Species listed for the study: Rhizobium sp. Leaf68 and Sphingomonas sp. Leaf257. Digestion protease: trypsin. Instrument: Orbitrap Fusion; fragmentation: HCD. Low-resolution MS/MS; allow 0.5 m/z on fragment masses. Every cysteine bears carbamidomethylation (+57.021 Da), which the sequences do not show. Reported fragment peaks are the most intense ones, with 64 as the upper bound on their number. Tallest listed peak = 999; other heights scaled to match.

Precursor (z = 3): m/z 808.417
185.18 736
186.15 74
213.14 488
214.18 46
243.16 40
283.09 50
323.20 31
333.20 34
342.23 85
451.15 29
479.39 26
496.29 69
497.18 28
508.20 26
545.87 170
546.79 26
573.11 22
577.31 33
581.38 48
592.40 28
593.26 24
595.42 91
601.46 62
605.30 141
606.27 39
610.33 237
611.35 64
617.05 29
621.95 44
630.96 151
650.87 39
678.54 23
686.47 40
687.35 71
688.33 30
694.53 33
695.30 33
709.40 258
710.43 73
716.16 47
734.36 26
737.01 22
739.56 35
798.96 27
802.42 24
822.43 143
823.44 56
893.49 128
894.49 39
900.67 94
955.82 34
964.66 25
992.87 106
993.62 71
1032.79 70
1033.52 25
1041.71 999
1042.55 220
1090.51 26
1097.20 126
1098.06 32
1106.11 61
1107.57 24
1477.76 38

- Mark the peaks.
  1041.71 y21++, 185.18 a2, 213.14 b2, 709.40 y6, 610.33 y5, 822.43 y7, 605.30 y11++, 893.49 y8, 992.87 y20++, 900.67 y18++, 342.23 b3, 611.35 y5 M+1, 1106.11 y22++, 823.44 y7 M+1, 894.49 y8 M+1, 1477.76 y14, 739.56 y14++, 333.20 y3, 592.40 y5-H2O, 798.96 y15-H2O++, 1107.57 y10

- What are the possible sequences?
  VIEPGQGGAHPTATDVALVNYTGR, secure, 99%

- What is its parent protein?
  Peptidyl-prolyl cis-trans isomerase (N4G62_07040, A0ABU5LPW7, Sphingomonas sanguinis), residues 61 to 84 (shared; other genes: 1).

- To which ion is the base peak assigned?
  You are looking at y21++ at m/z 1041.71, which corresponds to the last 21 residues (PGQGGAHPTATDVALVNYTGR), charge 2+.

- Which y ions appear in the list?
  y3, y5, y6, y7, y8, y10, y11, y14, y18, y20, y21 and y22.

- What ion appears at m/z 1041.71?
  Peak m/z 1041.71 -> y21++: the last 21 residues (PGQGGAHPTATDVALVNYTGR), charge 2+.